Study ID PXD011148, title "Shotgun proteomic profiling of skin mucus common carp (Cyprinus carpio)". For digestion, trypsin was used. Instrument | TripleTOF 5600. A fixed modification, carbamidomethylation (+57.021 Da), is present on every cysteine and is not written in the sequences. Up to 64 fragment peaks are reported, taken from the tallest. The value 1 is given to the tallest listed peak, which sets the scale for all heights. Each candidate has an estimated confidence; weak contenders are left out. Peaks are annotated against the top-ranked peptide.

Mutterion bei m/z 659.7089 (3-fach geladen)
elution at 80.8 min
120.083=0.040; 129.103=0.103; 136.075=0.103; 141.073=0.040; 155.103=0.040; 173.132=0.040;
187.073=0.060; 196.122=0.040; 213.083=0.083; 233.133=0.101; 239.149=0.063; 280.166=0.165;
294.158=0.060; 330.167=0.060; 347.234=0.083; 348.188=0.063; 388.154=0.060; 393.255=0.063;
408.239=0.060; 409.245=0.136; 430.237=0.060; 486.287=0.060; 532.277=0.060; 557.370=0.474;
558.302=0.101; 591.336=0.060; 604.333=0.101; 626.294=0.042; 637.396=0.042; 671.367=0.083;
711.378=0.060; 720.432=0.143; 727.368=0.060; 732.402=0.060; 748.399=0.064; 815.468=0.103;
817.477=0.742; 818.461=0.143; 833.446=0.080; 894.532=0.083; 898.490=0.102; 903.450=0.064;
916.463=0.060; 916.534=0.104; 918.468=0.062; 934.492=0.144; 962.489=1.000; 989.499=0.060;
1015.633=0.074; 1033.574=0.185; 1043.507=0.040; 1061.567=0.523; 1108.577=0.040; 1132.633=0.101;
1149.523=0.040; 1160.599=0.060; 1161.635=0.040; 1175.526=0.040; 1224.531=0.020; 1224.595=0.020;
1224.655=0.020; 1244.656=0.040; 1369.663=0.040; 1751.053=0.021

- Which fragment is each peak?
  120.083 = Imm-F | 129.103 = y1-H2O | 136.075 = Imm-Y | 239.149 = b2-NH3 | 330.167 = int(TEV) | 347.234 = y3 | 409.245 = y7^2 | 532.277 = b4 | 557.370 = y5 | 720.432 = y6 | 732.402 = b6 | 817.477 = y7 | 833.446 = b7 | 916.534 = y8 | 962.489 = b8 | 1015.633 = y9 | 1033.574 = a9 | 1061.567 = b9

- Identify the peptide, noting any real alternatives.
  VREFSITEVVPYPISLK
Reliability: 0.99
Close rivals: nothing close

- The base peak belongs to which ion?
  The m/z 962.489 peak is b8, meaning the first 8 residues (VREFSITE), charge 1+.

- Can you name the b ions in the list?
  b4, b6, b7, b8 and b9.

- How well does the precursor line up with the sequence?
  Since the calculated m/z is 659.7067, the error works out to +3.3 ppm.